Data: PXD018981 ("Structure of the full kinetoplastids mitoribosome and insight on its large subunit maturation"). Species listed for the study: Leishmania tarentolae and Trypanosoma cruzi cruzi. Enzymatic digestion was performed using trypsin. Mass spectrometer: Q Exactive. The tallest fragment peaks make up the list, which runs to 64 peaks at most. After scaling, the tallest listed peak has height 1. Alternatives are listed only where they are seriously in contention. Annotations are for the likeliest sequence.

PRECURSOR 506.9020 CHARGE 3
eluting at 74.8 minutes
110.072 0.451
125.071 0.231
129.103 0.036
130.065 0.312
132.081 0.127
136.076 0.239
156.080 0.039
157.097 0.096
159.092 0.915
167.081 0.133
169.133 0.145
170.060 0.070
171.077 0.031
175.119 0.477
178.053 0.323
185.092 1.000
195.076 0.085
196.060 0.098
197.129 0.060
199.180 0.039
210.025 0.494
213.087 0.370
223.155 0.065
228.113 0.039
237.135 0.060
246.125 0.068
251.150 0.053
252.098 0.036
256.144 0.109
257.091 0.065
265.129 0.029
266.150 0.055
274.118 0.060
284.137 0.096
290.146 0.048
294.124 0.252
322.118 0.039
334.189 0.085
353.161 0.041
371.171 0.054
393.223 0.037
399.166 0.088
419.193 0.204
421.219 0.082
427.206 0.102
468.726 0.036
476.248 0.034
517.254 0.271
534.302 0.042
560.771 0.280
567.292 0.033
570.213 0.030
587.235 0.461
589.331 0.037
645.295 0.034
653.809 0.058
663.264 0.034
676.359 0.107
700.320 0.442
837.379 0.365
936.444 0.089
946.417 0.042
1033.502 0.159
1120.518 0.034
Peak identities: 175.119 y1 +R; 290.146 y2 +D; 427.206 y3 +H; 587.235 y4 +C[+57.0215]; 294.124 y4^2; 700.320 y5 +I; 837.379 y6 +H; 419.193 y6^2; 936.444 y7 +V; 468.726 y7^2; 1033.502 y8 +P; 517.254 y8^2; 560.771 y9^2 +S; 653.809 y10^2 +W; 213.087 b2 +DP; 399.166 b3 +W; 570.213 y4-NH3; 645.295 y10-NH3^2; 195.076 b2-H2O; 185.092 a2; 371.171 a3; 169.133 PV-CO internal; 197.129 PV internal; 223.155 HI-CO internal; 237.135 VH internal; 246.125 WS-CO internal; 251.150 HI internal; 274.118 WS internal; 334.189 PVH internal; 421.219 SPVH internal; 567.292 PWSPV internal; 110.072 imm. H; 159.092 imm. W
Top hit: DPWSPVHIC[+57.0215]HDR
Assignment confidence: 0.99
PTMs: carbamidomethylation on C9
Calculated monoisotopic mass: 1517.6834 Da
Precursor error: +0.5 ppm
Bonds covered: 10 of 11
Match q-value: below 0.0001
Protein: Uncharacterized protein (LtaPh_1504100, A0A640KC04)
Position in protein: 391-402
Organism: Leishmania tarentolae
Neutral mass: 1517.684 Da
Residues the ladder does not order: D1-P2